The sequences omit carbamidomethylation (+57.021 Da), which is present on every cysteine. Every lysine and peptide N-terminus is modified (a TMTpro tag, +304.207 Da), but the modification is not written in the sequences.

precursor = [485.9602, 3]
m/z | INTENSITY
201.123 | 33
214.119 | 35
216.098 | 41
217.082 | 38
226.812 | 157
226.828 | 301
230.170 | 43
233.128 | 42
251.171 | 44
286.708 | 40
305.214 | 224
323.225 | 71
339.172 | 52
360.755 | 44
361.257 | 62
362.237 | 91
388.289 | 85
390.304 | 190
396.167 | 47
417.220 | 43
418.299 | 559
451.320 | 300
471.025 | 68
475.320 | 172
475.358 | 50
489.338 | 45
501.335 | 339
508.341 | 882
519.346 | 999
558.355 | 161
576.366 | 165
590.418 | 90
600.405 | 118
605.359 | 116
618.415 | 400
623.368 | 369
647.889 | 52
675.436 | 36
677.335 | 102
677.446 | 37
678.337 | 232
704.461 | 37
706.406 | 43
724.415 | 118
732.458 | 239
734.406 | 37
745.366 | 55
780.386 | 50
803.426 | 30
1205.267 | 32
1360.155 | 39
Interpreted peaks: 451.320 y1 +K | 508.341 y2 +G | 623.368 y3 +D | 724.415 y4 +T | 418.299 b1 +I | 519.346 b2 +T | 618.415 b3 +V | 732.458 b4 +N | 605.359 y3-H2O | 706.406 y4-H2O | 501.335 b2-H2O | 600.405 b3-H2O | 390.304 a1 | 590.418 a3 | 704.461 a4 | 201.123 int(TV) | 214.119 int(VN) | 216.098 int(NT) | 217.082 int(TD) | 305.214 intact tag
Likeliest peptide: ITVNTDGK - very strong, 99%
Chemical formula: C51[13C]14H112N12[15N]4O20
Error: -0.1 ppm
Matched intensity: 68%
Bond coverage: 7 of 7
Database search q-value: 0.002
Protein: Aminopeptidase N (pepN, Q6MK88)
Location: 502-509
Species: Bdellovibrio bacteriovorus
Neutral mass: 1454.859 Da
Apparently also in the isolation window: GLTVTPYQNR, 3+, precursor 484.94. Ions: 417.220 y3 | 475.320 b2 | 576.366 b3 | 675.436 b4 | 677.335 y5

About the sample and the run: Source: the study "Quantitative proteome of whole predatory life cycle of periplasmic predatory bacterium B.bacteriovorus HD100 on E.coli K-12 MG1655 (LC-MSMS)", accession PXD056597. Sample: Bdellovibrio bacteriovorus HD100. Digested with trypsin. Spectra from Orbitrap Fusion Lumos.